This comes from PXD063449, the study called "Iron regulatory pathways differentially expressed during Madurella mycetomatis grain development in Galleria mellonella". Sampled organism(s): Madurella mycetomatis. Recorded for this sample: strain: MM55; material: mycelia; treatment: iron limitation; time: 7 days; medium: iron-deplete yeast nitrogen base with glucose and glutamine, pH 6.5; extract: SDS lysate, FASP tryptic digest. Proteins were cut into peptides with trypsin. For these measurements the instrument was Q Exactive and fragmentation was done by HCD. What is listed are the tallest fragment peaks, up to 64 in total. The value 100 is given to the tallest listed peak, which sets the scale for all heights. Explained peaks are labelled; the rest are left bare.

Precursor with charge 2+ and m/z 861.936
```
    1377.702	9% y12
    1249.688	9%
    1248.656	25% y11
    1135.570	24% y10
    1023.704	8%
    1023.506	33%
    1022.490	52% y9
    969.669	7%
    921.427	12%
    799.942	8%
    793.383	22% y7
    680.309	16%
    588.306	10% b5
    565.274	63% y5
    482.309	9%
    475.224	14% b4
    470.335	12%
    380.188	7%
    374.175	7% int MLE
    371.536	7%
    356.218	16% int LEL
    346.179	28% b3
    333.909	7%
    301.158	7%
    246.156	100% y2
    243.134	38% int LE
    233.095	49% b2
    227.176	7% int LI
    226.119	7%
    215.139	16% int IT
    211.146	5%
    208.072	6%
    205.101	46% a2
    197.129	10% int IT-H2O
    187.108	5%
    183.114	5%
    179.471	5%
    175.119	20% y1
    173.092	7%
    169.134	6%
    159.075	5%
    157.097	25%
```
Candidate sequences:
1) TMLELITQLDGFDAR (prob. 0.99)
Molecular formula: C75H123N19O25S | Calculated mass: 1721.8658 Da | Explained intensity: 72% | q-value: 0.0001 | Species: Madurella mycetomatis | Observed mass: 1721.857 Da